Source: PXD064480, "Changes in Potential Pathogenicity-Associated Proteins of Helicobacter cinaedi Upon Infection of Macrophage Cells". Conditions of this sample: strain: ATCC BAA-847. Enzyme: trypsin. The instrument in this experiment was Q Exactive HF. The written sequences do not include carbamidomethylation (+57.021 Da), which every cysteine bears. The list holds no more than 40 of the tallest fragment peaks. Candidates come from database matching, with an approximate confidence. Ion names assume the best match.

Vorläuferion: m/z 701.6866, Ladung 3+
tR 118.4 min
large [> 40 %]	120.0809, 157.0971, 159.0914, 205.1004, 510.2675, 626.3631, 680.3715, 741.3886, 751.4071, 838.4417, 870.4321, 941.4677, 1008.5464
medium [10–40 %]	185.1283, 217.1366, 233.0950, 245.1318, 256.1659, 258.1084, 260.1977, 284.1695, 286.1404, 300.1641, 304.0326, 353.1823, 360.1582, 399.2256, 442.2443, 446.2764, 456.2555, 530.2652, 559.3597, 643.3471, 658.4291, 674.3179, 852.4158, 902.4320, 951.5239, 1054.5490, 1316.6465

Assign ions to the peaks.
120.0809 is imm. F | 205.1004 is a2 | 233.0950 is b2 | 284.1695 is y2 | 286.1404 is internal N[Deamidated]GI | 456.2555 is y4 | 626.3631 is y6 | 674.3179 is b6 | 741.3886 is y7 | 852.4158 is y8-H2O | 870.4321 is y8 | 902.4320 is b8 | 941.4677 is y9 | 1054.5490 is y10 | 1316.6465 is y12

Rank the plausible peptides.
TMEQLALDFLAEN[Deamidated]GITAHK (confidence 0.99)

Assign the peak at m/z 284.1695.
m/z 284.1695 is due to y2, that is, the last 2 residues (HK), charge 1+.

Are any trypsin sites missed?
It has none.

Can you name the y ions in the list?
y2, y4, y6, y7, y8, y9, y10 and y12.